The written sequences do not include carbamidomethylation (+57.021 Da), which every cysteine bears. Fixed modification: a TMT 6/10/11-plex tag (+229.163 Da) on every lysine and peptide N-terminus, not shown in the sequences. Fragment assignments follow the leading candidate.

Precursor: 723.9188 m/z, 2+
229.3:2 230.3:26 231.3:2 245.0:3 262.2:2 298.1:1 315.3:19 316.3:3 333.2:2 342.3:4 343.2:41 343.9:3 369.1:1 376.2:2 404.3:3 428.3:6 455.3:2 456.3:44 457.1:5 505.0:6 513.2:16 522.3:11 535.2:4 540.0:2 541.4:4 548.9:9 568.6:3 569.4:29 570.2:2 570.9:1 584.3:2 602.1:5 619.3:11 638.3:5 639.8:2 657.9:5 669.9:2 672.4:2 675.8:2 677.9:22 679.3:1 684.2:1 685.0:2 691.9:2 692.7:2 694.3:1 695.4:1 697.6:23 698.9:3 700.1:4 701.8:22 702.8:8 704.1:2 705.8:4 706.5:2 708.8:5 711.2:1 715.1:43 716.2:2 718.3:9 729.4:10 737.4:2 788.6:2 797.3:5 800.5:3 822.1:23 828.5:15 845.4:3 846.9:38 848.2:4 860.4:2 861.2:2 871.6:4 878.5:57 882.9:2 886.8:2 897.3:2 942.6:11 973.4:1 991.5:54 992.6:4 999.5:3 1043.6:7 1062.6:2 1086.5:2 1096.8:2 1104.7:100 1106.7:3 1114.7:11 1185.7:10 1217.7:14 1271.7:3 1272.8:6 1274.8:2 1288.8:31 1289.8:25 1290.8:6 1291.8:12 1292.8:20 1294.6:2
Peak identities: a1 315.3, y3 333.2, b1 343.2, y4 404.3, a2 428.3, b2 456.3, a3 541.4, b3 569.4, b3 iso1 570.2, y6 619.3, prec-H2O++ 715.1, y7 718.3, b4 729.4, b5 828.5, y8 878.5, b6 942.6, y9 991.5, y9 iso1 992.6, b7 1043.6, y10 1104.7, b8 1114.7, b9 1185.7, b10 1272.8
Match: ILICVNTAASR (prob. 99%)
PTMs: only the fixed ones
Molecular formula: C59[13C]4H112N17[15N]O18S
Error: +0.2 ppm
Intensity explained: 52%
Backbone bonds with an ion: 10 of 10
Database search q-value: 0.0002

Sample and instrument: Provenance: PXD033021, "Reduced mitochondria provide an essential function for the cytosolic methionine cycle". The sample material stems from Paratrimastix pyriformis. Sample details: material: cells; tmt channels: differential centrifugation subcellular fractions (LOPIT). enzyme=trypsin. Acquisition details: instrument Orbitrap Fusion, fragmentation CID. MS2 resolution: low (0.5 m/z tolerance).